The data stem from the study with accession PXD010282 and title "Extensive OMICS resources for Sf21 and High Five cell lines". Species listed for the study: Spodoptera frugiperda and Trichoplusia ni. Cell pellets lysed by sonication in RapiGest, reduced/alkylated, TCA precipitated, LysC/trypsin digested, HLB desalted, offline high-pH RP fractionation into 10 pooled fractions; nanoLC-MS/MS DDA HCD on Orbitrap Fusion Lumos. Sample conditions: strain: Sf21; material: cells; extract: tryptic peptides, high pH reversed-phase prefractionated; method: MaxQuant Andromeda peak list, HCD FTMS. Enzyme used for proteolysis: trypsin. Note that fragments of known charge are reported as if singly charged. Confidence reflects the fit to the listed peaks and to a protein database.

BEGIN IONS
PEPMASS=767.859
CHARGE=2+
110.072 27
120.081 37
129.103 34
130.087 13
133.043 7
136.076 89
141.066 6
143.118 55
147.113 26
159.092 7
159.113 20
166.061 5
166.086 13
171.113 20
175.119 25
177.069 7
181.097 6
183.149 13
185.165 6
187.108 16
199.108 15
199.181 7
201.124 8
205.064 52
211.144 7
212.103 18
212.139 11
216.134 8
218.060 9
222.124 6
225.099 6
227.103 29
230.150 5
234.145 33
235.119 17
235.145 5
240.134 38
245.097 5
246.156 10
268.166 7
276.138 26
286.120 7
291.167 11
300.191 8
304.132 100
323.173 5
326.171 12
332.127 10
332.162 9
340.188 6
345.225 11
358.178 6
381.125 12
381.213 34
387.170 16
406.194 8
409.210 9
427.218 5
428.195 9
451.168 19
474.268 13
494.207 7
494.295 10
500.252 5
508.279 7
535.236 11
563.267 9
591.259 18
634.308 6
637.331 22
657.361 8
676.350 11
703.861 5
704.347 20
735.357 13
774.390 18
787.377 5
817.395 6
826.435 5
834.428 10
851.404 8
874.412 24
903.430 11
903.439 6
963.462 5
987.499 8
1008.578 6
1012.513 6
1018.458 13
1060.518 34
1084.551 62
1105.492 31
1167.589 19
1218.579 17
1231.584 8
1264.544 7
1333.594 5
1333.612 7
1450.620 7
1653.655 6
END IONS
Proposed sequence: M(+15.99)GVM(+15.99)PLGC(+57.02)YIFSK
How sure: 0.99
Modified residues: oxidation on M1, oxidation on M4 and carbamidomethylation on C8; Theoretical neutral mass: 1533.7030 Da; Bonds covered: 11 of 12; Precursor neutral mass: 1533.703 Da; Residues the ladder does not order: M1-G2
Labelled peaks: 120.081 is immonium F | 129.103 is y1-H2O | 130.087 is y1-NH3 | 133.043 is immonium C(cam) | 136.076 is immonium Y | 141.066 is b2-CH4SO | 147.113 is y1 | 177.069 is a2 | 205.064 is b2 | 216.134 is y2-H2O | 234.145 is y2 | 240.134 is b3-CH4SO | 268.166 is PLG internal | 276.138 is a3 | 286.120 is b3-H2O | 304.132 is b3 | 358.178 is M(+15.99)PL internal | 381.125 is GC(+57.02)Y internal | 381.213 is y3 | 387.170 is b4-CH4SO | 428.195 is PLGC(+57.02) internal | 451.168 is b4 | 494.207 is LGC(+57.02)Y internal | 494.295 is y4 | 591.259 is PLGC(+57.02)Y internal | 657.361 is y5 | 704.347 is PLGC(+57.02)YI internal | 817.395 is y6 | 874.412 is y7 | 987.499 is y8 | 1084.551 is y9 | 1167.589 is y10-CH4SO | 1231.584 is y10